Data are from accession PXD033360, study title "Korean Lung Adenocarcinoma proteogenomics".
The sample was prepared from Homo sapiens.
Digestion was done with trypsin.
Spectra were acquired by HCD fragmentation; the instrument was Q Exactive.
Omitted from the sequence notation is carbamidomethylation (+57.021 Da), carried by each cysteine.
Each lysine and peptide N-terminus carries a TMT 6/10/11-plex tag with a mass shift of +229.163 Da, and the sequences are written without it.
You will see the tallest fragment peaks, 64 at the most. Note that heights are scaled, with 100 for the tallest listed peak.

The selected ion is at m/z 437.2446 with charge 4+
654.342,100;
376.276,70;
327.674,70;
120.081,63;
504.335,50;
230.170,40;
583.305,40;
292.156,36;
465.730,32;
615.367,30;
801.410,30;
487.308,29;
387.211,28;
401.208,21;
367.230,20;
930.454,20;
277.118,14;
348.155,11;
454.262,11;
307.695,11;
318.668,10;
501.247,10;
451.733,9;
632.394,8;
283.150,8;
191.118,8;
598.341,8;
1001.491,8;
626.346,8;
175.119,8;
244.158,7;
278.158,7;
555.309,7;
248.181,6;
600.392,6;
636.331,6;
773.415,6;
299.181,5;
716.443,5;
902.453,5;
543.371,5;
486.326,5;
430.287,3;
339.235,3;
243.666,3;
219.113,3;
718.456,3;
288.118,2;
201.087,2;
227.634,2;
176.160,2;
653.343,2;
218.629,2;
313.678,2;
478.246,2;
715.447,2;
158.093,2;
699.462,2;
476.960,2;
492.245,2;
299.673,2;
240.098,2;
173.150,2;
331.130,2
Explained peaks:
376.28,y1
504.34,y2
632.39,y3
367.23,b1
454.26,b2
227.63,b2 2+
583.31,b3
292.16,b3 2+
654.34,b4
327.67,b4 2+
801.41,b5
401.21,b5 2+
930.45,b6
465.73,b6 2+
1001.49,b7
501.25,b7 2+
486.33,y2-H2O
487.31,y2-NH3
244.16,y2-NH3 2+
615.37,y3-NH3
218.63,b2-H2O 2+
283.15,b3-H2O 2+
636.33,b4-H2O
318.67,b4-H2O 2+
492.25,b7-H2O 2+
339.24,a1
555.31,a3
626.35,a4
773.42,a5
902.45,a6
191.12,AF-CO internal
201.09,EA internal
219.11,AF internal
277.12,FE internal
288.12,SEA internal
348.16,EAF internal
120.08,imm(F)
230.17,whole tag
Match: HSEAFEALQQK (0.99)
Modifications: only the fixed ones | Calculated mass: 1744.9514 Da | Share of listed intensity explained: 86% | Species: Homo sapiens | Neutral mass: 1744.949 Da